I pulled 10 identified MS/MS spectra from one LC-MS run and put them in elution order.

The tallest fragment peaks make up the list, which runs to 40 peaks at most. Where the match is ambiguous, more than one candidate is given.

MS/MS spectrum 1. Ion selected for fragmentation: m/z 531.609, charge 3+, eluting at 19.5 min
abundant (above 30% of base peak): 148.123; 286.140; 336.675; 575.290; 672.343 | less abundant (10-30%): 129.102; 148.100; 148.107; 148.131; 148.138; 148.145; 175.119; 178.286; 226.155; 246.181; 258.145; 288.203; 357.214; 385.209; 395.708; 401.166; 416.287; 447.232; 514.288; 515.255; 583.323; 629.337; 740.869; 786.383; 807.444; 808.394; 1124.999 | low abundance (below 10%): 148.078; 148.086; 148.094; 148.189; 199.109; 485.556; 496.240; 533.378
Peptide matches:
- LPKNEPQNPGANSAR | 0.90
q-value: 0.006
Labelled peaks: 175.119 [y1], 336.675 [y7^2], 395.708 [b7-NH3^2], 447.232 [y4], 575.290 [y6], 672.343 [y7], 786.383 [y8], 807.444 [b7]

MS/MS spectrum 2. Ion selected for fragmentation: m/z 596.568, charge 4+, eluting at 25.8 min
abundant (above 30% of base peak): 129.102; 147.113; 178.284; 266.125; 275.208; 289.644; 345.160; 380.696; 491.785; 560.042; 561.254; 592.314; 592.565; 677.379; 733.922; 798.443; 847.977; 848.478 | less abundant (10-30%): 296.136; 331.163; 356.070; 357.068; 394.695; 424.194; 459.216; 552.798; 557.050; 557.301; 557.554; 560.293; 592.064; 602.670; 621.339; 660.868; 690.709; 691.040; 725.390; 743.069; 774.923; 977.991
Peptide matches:
- GTHQHQVELIERDEVSLHKK | 0.90
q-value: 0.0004
Labelled peaks: 129.102 [y1-H2O], 147.113 [y1], 266.125 [int HQ], 275.208 [y2], 296.136 [b3], 345.160 [b6^2], 394.695 [b7^2], 424.194 [b4], 459.216 [b8^2], 557.050 [y18^4], 557.301 [y18^4 isotope], 557.554 [y18^4 2nd isotope], 561.254 [b5], 592.064 [p-H2O^4], 592.314 [p-NH3^4], 592.565 [p-NH3^4 isotope], 677.379 [y11^2], 733.922 [y12^2], 798.443 [y13^2], 847.977 [y14^2], 848.478 [y14^2 isotope], 977.991 [b17-NH3^2]

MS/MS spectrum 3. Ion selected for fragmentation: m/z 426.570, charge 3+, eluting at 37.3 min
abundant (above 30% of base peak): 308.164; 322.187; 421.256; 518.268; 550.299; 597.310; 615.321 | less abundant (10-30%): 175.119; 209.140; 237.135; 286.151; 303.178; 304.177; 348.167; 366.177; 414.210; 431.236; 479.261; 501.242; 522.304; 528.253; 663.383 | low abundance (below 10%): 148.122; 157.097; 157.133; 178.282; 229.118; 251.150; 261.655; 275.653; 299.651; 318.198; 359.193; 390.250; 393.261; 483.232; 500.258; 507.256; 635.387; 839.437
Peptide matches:
- ALHVELPSQQR | 0.99
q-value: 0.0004
Labelled peaks: 157.133 [a2], 175.119 [y1], 209.140 [int HV-CO], 229.118 [int VE], 237.135 [int HV], 251.150 [int LH], 275.653 [b5^2], 286.151 [y2-NH3], 299.651 [y5-NH3^2], 303.178 [y2], 304.177 [b3-H2O], 308.164 [y5^2], 322.187 [b3], 348.167 [int HVE-H2O], 366.177 [int HVE], 393.261 [a4], 414.210 [y3-NH3], 421.256 [b4], 431.236 [y3], 479.261 [b9-H2O^2], 500.258 [y4-H2O], 501.242 [y4-NH3], 518.268 [y4], 522.304 [a5], 550.299 [b5], 597.310 [y5-H2O], 615.321 [y5], 635.387 [a6], 663.383 [b6], 839.437 [y7-H2O]

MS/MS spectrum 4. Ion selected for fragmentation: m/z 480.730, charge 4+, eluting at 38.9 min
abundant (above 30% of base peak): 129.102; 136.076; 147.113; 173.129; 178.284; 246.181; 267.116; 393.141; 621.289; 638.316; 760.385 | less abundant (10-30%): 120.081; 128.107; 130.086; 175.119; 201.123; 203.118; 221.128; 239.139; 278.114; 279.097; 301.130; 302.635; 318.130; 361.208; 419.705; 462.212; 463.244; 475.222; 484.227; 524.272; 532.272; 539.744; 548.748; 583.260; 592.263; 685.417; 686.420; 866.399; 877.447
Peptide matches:
- M[+15.9949]FPHHSITESVNYDVK | 0.98
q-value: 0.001
Labelled peaks: 120.081 [imm F], 129.102 [y1-H2O], 130.086 [y1-NH3], 136.076 [imm Y], 147.113 [y1], 173.129 [int SI-CO], 201.123 [int SI], 246.181 [y2], 267.116 [a2], 278.114 [int NY], 279.097 [int YD], 318.130 [int TES], 361.208 [y3], 393.141 [int NYD], 475.222 [b8-H2O^2], 484.227 [b8^2], 524.272 [y4], 539.744 [b9-H2O^2], 548.748 [b9^2], 583.260 [b10-H2O^2], 592.263 [b10^2], 621.289 [y5-NH3], 638.316 [y5], 866.399 [b7]

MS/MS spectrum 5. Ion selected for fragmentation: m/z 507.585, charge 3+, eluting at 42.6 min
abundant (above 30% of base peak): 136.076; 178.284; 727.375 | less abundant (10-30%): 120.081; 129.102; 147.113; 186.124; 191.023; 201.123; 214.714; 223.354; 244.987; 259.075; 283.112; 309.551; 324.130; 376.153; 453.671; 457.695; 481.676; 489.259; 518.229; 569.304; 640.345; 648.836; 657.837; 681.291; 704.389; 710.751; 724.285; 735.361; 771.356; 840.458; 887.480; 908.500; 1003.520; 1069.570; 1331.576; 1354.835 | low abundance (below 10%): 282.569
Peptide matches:
- AAVEM[+15.9949]YISAGEHVK | 0.90
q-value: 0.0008
Labelled peaks: 129.102 [y1-H2O], 136.076 [imm Y], 147.113 [y1], 324.130 [int GEH], 376.153 [int VEM[+15.9949]], 518.229 [b5], 569.304 [y5], 640.345 [y6], 681.291 [b6], 727.375 [y7], 840.458 [y8], 1003.520 [y9]

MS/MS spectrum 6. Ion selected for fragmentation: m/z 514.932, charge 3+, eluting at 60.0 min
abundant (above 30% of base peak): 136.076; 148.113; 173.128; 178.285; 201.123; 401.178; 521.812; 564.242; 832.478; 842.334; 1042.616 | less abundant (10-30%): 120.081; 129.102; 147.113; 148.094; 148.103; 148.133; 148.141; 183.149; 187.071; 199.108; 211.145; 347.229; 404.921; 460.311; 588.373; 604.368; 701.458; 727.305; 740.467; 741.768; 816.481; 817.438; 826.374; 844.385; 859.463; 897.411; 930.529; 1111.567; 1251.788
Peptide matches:
- REDYYDIQLSIK | 0.99
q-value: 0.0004
Labelled peaks: 129.102 [y1-H2O], 136.076 [imm Y], 147.113 [y1], 347.229 [y3], 401.178 [b3], 460.311 [y4], 564.242 [b4], 588.373 [y5], 701.458 [y6], 727.305 [b5], 816.481 [y7], 842.334 [b6]

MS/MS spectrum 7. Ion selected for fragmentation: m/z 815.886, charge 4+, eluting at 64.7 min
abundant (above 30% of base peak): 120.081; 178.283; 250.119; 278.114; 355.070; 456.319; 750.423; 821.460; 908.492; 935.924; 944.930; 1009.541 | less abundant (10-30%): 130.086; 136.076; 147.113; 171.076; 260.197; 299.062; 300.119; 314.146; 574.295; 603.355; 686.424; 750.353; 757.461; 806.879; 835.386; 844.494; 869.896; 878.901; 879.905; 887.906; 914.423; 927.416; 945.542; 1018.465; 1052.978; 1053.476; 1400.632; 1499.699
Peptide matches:
- NYSEGLTM[+15.9949]HTHIVSTSNFSETSAFM[+15.9949]PVLK | 0.98
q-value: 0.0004
Labelled peaks: 120.081 [imm F], 130.086 [y1-NH3], 136.076 [imm Y], 147.113 [y1], 250.119 [a2], 260.197 [y2], 278.114 [b2], 456.319 [y4], 603.355 [y5], 686.424 [y6-CH4SO], 750.353 [b13^2], 750.423 [y6], 757.461 [y7-CH4SO], 821.460 [y7], 835.386 [b15-H2O^2], 844.494 [y8-CH4SO], 878.901 [b16-H2O^2], 887.906 [b16^2], 908.492 [y8], 935.924 [b17-H2O^2], 944.930 [b17^2], 945.542 [y9-CH4SO], 1009.541 [y9], 1018.465 [b18^2], 1052.978 [b19-H2O^2], 1053.476 [b19-NH3^2], 1400.632 [b12], 1499.699 [b13]

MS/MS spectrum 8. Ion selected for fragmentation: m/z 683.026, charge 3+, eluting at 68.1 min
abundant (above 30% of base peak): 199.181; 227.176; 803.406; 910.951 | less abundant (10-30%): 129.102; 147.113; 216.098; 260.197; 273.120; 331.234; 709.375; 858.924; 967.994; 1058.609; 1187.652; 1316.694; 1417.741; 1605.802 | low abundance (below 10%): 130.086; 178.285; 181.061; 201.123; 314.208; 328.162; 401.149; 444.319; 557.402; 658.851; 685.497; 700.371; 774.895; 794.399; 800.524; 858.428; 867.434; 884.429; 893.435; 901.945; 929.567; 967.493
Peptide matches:
- LLSQGMTEEEEDKLLALK | 0.99
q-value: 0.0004
Labelled peaks: 129.102 [y1-H2O], 130.086 [y1-NH3], 147.113 [y1], 199.181 [a2], 201.123 [int LS], 216.098 [int SQ], 227.176 [b2], 260.197 [y2], 273.120 [int SQG], 314.208 [b3], 331.234 [y3], 444.319 [y4], 557.402 [y5], 658.851 [y11^2], 685.497 [y6], 700.371 [y12-H2O^2], 709.375 [y12^2], 774.895 [y13^2], 794.399 [y14-H2O^2], 800.524 [y7], 803.406 [y14^2], 858.428 [y15-H2O^2], 858.924 [b15^2], 867.434 [y15^2], 901.945 [y16-H2O^2], 910.951 [y16^2], 929.567 [y8], 967.493 [y17^2], 967.994 [y17^2 isotope], 1058.609 [y9], 1187.652 [y10], 1316.694 [y11], 1417.741 [y12], 1605.802 [y14]

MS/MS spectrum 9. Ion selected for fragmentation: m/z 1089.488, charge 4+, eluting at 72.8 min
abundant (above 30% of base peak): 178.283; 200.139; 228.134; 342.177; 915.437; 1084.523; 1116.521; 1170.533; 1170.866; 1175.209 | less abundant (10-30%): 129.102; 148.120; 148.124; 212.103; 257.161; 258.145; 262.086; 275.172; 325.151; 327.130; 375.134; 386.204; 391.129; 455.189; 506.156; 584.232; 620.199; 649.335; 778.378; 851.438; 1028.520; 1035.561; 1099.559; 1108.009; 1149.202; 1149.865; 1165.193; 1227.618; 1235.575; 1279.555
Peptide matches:
- NLNM[+15.9949]ENDPNNEEIDEVTHPNGNYDTELQALHEM[+15.9949]VQQK | 0.90
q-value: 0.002
Labelled peaks: 129.102 [y1-H2O], 200.139 [a2], 212.103 [int PN], 228.134 [b2], 257.161 [y2-H2O], 258.145 [y2-NH3], 262.086 [int NM[+15.9949]], 275.172 [y2], 325.151 [b3-NH3], 327.130 [int NDP], 342.177 [b3], 386.204 [y3-NH3], 391.129 [int NM[+15.9949]E], 455.189 [int PNNE], 506.156 [int M[+15.9949]END], 584.232 [int PNNEE], 649.335 [y5], 778.378 [y6], 851.438 [y7-CH4SO], 915.437 [y7], 1028.520 [y8], 1035.561 [y9-CH4SO], 1099.559 [y9], 1227.618 [y10]

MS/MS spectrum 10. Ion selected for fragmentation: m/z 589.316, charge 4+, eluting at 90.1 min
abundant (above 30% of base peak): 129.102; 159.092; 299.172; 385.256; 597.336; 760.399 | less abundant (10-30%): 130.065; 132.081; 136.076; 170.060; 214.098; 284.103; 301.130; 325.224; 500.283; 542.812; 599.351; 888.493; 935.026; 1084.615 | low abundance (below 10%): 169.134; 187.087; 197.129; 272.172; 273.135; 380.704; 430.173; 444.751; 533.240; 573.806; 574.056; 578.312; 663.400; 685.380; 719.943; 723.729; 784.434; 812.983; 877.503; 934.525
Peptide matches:
- WNWNEWLKLPVKYPDLPR | 0.99
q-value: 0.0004
Labelled peaks: 136.076 [imm Y], 159.092 [imm W], 169.134 [int PV-CO], 197.129 [int PV], 272.172 [y2], 273.135 [a2], 284.103 [b2-NH3], 299.172 [y5^2], 301.130 [b2], 325.224 [int PVK], 380.704 [y6^2], 385.256 [y3], 430.173 [int WNE], 444.751 [y7^2], 500.283 [y4], 542.812 [y9^2], 597.336 [y5], 599.351 [y10^2], 663.400 [y11^2], 685.380 [y16^3], 719.943 [y12^2], 760.399 [y6], 812.983 [y13^2], 877.503 [y14^2], 888.493 [y7], 934.525 [y15^2], 935.026 [y15^2 isotope], 1084.615 [y9]

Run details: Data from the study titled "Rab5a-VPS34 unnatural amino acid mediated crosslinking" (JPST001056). Sampled organism(s): Homo sapiens. The study maps where GTP-bound Rab5a binds the human VPS34 lipid kinase complex II, using a Rab5a mutant carrying the crosslinking unnatural amino acid BrCO6K at position 84. Purified VPS34 alone or complex II was incubated with Rab5a-GTP-BrCO6K. The crosslinked gel band near 126 kDa from each reaction was analysed by LC-MS/MS to identify crosslinked residues. Experimental condition: material: SDS-PAGE gel band of crosslinked product (~126 kDa); treatment: crosslinking with Rab5a(Q79L)-GTP carrying BrCO6K at position 84; crosslinking partner: VPS34 complex II. Protein cleavage by trypsin. Acquired on Orbitrap Fusion Lumos.